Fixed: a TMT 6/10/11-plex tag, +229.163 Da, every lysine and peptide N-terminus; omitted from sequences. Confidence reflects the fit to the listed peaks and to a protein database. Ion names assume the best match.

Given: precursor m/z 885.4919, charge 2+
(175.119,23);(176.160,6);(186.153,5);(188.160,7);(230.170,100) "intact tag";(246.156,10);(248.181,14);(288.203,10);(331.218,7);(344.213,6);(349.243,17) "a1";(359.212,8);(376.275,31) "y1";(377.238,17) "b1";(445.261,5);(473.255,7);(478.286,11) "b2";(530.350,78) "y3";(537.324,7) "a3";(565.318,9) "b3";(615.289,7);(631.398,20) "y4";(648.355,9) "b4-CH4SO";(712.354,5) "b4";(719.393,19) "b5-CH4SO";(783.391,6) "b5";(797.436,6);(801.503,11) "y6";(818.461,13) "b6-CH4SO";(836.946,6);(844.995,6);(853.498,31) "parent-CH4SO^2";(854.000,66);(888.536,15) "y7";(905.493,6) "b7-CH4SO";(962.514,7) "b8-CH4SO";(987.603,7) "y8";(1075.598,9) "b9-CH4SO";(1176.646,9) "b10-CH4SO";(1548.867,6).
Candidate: FTSM[Oxidation]AVSGLTPGK
Probability: 90%
Other candidates: nothing close
Elemental formula: C73[13C]8H134N16[15N]2O23S
Error: -6.0 ppm
Share of listed intensity explained: 68%
From protein: Bent, isoform F (bt, D1YSG0)
Protein's organism: Drosophila melanogaster
Measured neutral mass: 1768.969 Da
Stretches of unproven order: G8-L9, P11-G12

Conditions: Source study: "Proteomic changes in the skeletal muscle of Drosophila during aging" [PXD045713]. In terms of species, the sample is from Drosophila melanogaster. The sample: run type: fraction series; strain: w1118; material: thorax (skeletal muscle), male; mixed conditions: age 1 week and 8 weeks; fraction: 14. The digesting enzyme was trypsin. Data were collected with HCD fragmentation on Orbitrap Fusion.